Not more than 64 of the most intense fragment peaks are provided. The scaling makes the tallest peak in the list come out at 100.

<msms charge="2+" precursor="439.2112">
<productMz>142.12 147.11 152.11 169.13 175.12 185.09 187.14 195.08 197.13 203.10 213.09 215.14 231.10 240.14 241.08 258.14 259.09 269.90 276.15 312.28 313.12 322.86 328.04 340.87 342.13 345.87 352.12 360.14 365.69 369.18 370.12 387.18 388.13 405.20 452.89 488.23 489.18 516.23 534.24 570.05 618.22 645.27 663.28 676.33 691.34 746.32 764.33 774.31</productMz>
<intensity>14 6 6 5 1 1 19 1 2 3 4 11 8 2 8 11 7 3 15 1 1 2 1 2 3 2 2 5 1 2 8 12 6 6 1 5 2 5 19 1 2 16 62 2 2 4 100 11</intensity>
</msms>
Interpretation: LTEEEEK
Probability: 0.99
Not ruled out: none in contention
Chemical formula: C36H60N8O17 | Calculated mass: 876.4076 Da | Mass error: +0.2 ppm | Share of listed intensity explained: 83% | Backbone bonds with an ion: 6 of 6 | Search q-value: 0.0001 | From protein: Myosin-9 (MYH9, P35579) | Organism: Homo sapiens | Specificity: one end was not made by the enzyme | Order not shown by the fragments: none
Explained peaks: y1 147.11 | a2 187.14 | b2-H2O 197.13 | internal TE-CO 203.10 | internal TE-H2O 213.09 | b2 215.14 | internal TE 231.10 | internal EE-H2O 241.08 | y2-H2O 258.14 | internal EE 259.09 | y2 276.15 | internal TEE-H2O 342.13 | internal TEE 360.14 | internal EEE-H2O 370.12 | y3-H2O 387.18 | internal EEE 388.13 | y3 405.20 | internal TEEE 489.18 | y4-H2O 516.23 | y4 534.24 | y5-H2O 645.27 | y5 663.28 | y6-H2O 746.32 | y6 764.33

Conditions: Sample species: Homo sapiens. Conditions of this sample: strain: LS174T; material: colon epithelial cell line. Protein cleavage by trypsin. Measurements were performed with Q Exactive as the instrument. The software merged each recognised isotope cluster into one peak at charge 1.